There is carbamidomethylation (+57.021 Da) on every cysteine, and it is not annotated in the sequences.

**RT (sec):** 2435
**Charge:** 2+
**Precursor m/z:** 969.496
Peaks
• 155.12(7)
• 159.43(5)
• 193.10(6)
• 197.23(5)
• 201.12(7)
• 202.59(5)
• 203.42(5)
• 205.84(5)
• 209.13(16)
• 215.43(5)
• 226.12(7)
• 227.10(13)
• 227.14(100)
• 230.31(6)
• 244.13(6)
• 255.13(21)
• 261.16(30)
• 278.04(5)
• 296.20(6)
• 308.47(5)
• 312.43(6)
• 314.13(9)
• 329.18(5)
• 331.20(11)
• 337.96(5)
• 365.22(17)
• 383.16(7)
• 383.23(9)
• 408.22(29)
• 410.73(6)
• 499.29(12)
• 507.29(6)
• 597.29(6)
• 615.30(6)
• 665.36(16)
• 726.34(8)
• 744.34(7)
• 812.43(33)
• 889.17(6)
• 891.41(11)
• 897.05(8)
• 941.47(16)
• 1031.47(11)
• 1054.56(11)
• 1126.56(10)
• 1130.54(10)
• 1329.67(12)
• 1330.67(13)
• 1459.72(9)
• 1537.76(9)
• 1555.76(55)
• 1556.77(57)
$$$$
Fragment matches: 261.16 y2, 408.22 y3, 507.29 y4, 665.36 y6, 812.43 y7, 941.47 y8, 1054.56 y9, 1329.67 y12, 1555.76 y14, 255.13 b2, 383.23 b3, 1126.56 b10, 244.13 y2-NH3, 1537.76 y14-H2O, 365.22 b3-H2O, 227.14 a2, 201.12 int(TV), 227.10 int(PE), 314.13 int(PES), 615.30 int(PESSTL), 1330.67 y12 iso1, 1556.77 y14 iso1
Hits:
1. [+26.0157]-DLKPESSTLEFGTVFNK: 85%
Mods: an acetaldehyde adduct on the N-terminus; Calculated mass: 1936.9782 Da; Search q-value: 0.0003; Protein's organism: Flavobacterium johnsoniae; Precursor neutral mass: 1936.977 Da

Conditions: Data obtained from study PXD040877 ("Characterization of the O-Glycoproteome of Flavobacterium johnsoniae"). In terms of species, the sample is from Flavobacterium johnsoniae UW101. Recorded for this sample: strain: UW101; extract: SDS-PAGE gel bands, trypsin digest. The peptides result from digestion with trypsin. Tandem mass spectra were obtained on Orbitrap Fusion Lumos.